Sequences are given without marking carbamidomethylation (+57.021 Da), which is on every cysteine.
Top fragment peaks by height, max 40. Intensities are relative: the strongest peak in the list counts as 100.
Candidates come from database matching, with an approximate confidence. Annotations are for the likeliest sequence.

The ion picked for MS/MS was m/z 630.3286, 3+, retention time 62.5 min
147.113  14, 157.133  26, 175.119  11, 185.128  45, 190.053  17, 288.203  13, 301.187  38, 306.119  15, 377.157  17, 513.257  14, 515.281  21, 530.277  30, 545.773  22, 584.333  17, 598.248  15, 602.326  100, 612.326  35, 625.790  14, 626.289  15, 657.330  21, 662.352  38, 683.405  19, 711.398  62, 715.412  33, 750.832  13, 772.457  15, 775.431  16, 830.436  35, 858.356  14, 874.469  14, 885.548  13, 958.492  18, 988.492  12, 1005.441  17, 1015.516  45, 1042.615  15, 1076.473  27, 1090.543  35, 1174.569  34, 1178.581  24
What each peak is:
mz,ion
602.326,y5
711.398,b6
1015.516,y10
830.436,y7
612.326,b5
1174.569,b11
715.412,y6
530.277,b10^2
1178.581,y11
683.405,a6
958.492,y9
584.333,a5
513.257,b4
874.469,b7
288.203,y2
175.119,y1
Potential peptides: {"VRPCVVYGGADIGQQ[Deamidated]IR": "65%", "VRPCVVYGGADIGQ[Deamidated]QIR": "35%"}
Too few site-determining ions to place the modification firmly.
Precursor neutral mass: 1887.964 Da

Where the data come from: The sample material stems from Homo sapiens. Conditions of this sample: strain: NB4; material: cells; medium: RPMI-1640; method: label-free nanoLC-MS/MS, Q Exactive, Top10 HCD. Proteins were digested with trypsin. Fragmentation technique: HCD.